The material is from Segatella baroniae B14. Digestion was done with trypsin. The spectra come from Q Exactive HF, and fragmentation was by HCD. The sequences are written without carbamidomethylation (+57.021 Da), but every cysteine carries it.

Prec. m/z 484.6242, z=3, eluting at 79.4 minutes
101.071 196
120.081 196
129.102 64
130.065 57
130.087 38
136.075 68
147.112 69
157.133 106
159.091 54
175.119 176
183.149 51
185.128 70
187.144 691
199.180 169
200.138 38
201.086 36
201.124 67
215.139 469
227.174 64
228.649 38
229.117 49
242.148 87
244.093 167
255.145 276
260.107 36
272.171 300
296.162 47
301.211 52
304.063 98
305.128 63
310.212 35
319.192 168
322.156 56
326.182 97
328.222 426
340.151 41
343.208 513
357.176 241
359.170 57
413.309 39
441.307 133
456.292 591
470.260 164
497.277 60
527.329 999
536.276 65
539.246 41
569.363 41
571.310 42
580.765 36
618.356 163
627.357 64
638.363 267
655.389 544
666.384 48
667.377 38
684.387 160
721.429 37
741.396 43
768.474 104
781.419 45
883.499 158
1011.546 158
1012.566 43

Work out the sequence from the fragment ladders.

The neutral mass is 1450.851 Da for the 3+ precursor at m/z 484.6242.

For the y series, read from the C-terminus and start from water plus a proton (19.018):
y1 175.119: +156.101 = R
y2 272.171: +97.052 = P
y3 343.208: +71.037 = A
y4 456.292: +113.084 = L/I
y5 527.329: +71.037 = A
y6 655.389: +128.060 = Q
y7 768.474: +113.085 = L/I
y8 883.499: +115.025 = D
y9 1011.546: +128.047 = Q
Difference between MH+ and the last y ion: 440.31 = a stretch that the mass alone does not identify

b ladder from the N-terminus, baseline proton = 1.007:
b2 215.139: +214.132 = tentatively L/I + T, order unknown
b3 328.222: +113.083 = L/I
b4 441.307: +113.085 = L/I
b5 569.363: +128.056 = Q
b6 684.387: +115.024 = D

That gives [214.132 Da]LLQDLQALAPR; these steps do not settle the rest. L = Leu or Ile.

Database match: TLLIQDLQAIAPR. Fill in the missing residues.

The gap of 214.132 is TL, calculated 214.132.
Its calculated mass is 1450.851 Da, and the precursor gives 1450.851.

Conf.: 0.99
Fragment ions:
| m/z | ion |
|---|---|
| 101.071 | Imm-Q |
| 157.133 | AI-CO internal |
| 175.119 | y(1) |
| 185.128 | AI internal |
| 187.144 | a(2) |
| 199.180 | LL-CO internal |
| 201.124 | DL-CO internal |
| 215.139 | b(2) |
| 227.174 | LL internal |
| 228.649 | y(4)²⁺ |
| 229.117 | DL internal |
| 242.148 | IQ internal |
| 244.093 | QD internal |
| 255.145 | y(2)-NH3 |
| 272.171 | y(2) |
| 310.212 | b(3)-H2O |
| 326.182 | y(3)-NH3 |
| 328.222 | b(3) |
| 343.208 | y(3) |
| 357.176 | IQD internal |
| 413.309 | a(4) |
| 441.307 | b(4) |
| 456.292 | y(4) |
| 470.260 | LIQD internal |
| 497.277 | y(9)-H2O²⁺ |
| 527.329 | y(5) |
| 569.363 | b(5) |
| 638.363 | y(6)-NH3 |
| 655.389 | y(6) |
| 666.384 | b(6)-H2O |
| 684.387 | b(6) |
| 768.474 | y(7) |
| 883.499 | y(8) |
| 1011.546 | y(9) |